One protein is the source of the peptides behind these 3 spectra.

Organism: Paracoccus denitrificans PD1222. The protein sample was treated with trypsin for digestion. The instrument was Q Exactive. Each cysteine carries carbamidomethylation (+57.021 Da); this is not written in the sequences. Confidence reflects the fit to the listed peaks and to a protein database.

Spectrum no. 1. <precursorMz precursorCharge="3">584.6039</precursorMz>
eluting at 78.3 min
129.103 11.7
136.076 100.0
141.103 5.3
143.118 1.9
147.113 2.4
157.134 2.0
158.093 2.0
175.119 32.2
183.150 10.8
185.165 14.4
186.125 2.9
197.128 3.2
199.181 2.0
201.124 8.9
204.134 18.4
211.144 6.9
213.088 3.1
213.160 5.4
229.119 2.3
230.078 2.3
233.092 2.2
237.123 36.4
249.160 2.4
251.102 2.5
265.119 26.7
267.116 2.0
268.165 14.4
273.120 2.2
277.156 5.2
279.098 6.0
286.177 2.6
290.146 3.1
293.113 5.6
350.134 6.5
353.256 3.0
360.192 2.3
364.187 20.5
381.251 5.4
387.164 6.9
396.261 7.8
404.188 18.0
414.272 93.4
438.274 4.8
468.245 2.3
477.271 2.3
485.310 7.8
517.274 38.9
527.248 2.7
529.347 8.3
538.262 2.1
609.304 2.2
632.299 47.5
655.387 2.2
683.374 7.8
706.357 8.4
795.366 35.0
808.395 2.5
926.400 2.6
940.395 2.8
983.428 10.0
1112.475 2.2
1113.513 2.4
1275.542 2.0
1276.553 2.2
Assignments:
m/z 175.12: y(1) +R
m/z 290.15: y(2) +D
m/z 404.19: y(3) +N
m/z 517.27: y(4) +I
m/z 632.30: y(5) +D
m/z 795.37: y(6) +Y
m/z 926.40: y(7) +M
m/z 983.43: y(8) +G
m/z 1112.48: y(9) +E
m/z 1275.54: y(10) +Y
m/z 265.12: b(2) +TY
m/z 364.19: b(3) +V
m/z 477.27: b(4) +I
m/z 158.09: y(1)-NH3
m/z 273.12: y(2)-NH3
m/z 387.16: y(3)-NH3
m/z 808.40: b(7)-H2O
m/z 237.12: a(2)
m/z 185.17: internal VI-CO
m/z 201.12: internal DI-CO
m/z 213.16: internal VI
m/z 229.12: internal DI
m/z 230.08: internal ND
m/z 249.16: internal IY-CO
m/z 251.10: internal YD-CO
m/z 277.16: internal IY
m/z 279.10: internal YD
m/z 293.11: internal YE
m/z 350.13: internal YEG
m/z 136.08: imm(Y)
m/z 1276.55: y(10) M+1
First choice: TYVIYEGMYDINDR
Confidence in the match: 0.99

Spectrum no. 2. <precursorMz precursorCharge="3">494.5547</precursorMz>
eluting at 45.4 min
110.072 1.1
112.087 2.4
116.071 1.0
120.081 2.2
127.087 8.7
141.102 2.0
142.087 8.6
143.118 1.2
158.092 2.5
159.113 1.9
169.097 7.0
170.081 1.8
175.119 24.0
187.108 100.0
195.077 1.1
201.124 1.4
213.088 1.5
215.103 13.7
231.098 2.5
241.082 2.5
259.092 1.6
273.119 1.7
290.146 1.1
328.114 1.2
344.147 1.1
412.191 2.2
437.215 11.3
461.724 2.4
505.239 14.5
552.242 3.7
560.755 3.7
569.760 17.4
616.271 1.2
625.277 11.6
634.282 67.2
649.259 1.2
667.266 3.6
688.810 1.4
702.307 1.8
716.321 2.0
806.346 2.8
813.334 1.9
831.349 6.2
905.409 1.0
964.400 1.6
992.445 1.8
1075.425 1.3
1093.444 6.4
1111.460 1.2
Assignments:
m/z 175.12: y(1) +R
m/z 290.15: y(2) +D
m/z 437.22: y(3) +F
m/z 552.24: y(4) +D
m/z 667.27: y(5) +D
m/z 412.19: y(6)^2 +R
m/z 461.72: y(7)^2 +V
m/z 505.24: y(8)^2 +S
m/z 569.76: y(9)^2 +E
m/z 634.28: y(10)^2 +E
m/z 215.10: b(2) +DV
m/z 344.15: b(3) +E
m/z 158.09: y(1)-NH3
m/z 273.12: y(2)-NH3
m/z 649.26: y(5)-H2O
m/z 806.35: y(6)-NH3
m/z 905.41: y(7)-NH3
m/z 992.45: y(8)-NH3
m/z 560.76: y(9)-H2O^2
m/z 625.28: y(10)-H2O^2
m/z 187.11: a(2)
m/z 231.10: internal EE-CO
m/z 241.08: internal EE-H2O
m/z 259.09: internal EE
m/z 112.09: imm(R-NH3)
m/z 120.08: imm(F)
First choice: DVEESVRDDFDR
Confidence in the match: 0.99

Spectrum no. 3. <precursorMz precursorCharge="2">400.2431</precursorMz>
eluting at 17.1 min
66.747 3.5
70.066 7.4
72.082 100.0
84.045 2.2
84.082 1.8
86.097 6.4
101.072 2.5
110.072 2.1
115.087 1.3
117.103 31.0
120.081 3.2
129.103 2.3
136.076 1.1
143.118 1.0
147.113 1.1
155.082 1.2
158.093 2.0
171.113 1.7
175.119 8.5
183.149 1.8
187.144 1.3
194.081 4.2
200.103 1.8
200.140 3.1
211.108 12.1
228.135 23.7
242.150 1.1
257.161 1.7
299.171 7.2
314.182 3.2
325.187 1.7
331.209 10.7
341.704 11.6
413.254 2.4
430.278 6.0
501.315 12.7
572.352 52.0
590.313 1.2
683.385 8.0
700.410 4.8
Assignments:
m/z 175.12: y(1) +R
m/z 331.21: y(3) +GV
m/z 430.28: y(4) +V
m/z 501.32: y(5) +A
m/z 572.35: y(6) +A
m/z 700.41: y(7) +Q
m/z 228.14: b(2) +VQ
m/z 299.17: b(3) +A
m/z 158.09: y(1)-NH3
m/z 257.16: y(2)-NH3
m/z 314.18: y(3)-NH3
m/z 413.25: y(4)-NH3
m/z 683.39: y(7)-NH3
m/z 211.11: b(2)-NH3
m/z 200.14: a(2)
m/z 143.12: internal AV-CO
m/z 171.11: internal AV
m/z 200.10: internal QA
m/z 242.15: internal AAV
m/z 72.08: imm(V)
m/z 84.05: imm(Q-NH3)
m/z 101.07: imm(Q)
First choice: VQAAVGVR
Confidence in the match: 0.99

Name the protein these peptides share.
DUF481 domain-containing protein (Pden_1551, A1B2A7).

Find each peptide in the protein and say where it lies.
DVEESVRDDFDR (45-56), TYVIYEGMYDINDR (128-141), VQAAVGVR (199-206).

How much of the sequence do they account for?
The peptides include 34 of the 306 residues of the protein (11%).